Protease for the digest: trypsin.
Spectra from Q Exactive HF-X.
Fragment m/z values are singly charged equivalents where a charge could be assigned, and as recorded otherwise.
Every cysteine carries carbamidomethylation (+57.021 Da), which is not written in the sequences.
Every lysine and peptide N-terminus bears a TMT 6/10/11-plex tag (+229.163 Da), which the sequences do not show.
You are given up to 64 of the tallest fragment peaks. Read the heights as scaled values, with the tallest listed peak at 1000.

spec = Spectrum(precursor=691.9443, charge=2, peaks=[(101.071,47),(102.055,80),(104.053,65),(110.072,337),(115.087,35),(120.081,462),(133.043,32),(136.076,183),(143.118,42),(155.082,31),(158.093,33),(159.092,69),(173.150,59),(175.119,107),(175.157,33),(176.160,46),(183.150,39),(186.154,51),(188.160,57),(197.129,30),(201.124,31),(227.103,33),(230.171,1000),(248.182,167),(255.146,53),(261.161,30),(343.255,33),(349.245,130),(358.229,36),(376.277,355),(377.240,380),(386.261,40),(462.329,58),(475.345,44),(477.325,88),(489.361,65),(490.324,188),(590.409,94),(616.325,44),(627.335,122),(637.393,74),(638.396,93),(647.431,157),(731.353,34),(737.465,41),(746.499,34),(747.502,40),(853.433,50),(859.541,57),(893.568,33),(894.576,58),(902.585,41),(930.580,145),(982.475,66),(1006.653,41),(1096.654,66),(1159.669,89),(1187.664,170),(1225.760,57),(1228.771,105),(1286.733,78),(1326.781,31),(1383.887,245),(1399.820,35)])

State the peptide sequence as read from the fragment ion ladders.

Precursor neutral mass is 1381.874 Da (m/z 691.9443, charge state 2+).

y ions read from the C-terminal end; the starting point is water plus a proton (19.018):
y1 376.277: +357.259 = K(+229.16)
y2 489.361: +113.084 = L/I
y3 590.409: +101.048 = T
y4 647.431: +57.022 = G
y5 746.499: +99.068 = V
y6 893.568: +147.069 = F
y7 1006.653: +113.085 = L/I
End of the y ladder to MH+: 376.23 = F with the terminal +229.16

The b-ion series, read from the N-terminus, with a start of 1.007 (one proton):
b1 377.240: +376.233 = F with the terminal +229.16
b2 490.324: +113.084 = L/I
b3 637.393: +147.069 = F

The spectrum matches FIFVGTLK, whose calculated mass is 1381.874 Da. The masses do not tell L from I, so that choice is not read from the ladders.

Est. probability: 99%
Annotated peaks: 120.081 = imm F, 230.171 = cleaved tag, 349.245 = a1, 376.277 = y1, 377.240 = b1, 462.329 = a2, 489.361 = y2, 490.324 = b2, 590.409 = y3, 637.393 = b3, 647.431 = y4, 746.499 = y5, 893.568 = y6, 1006.653 = y7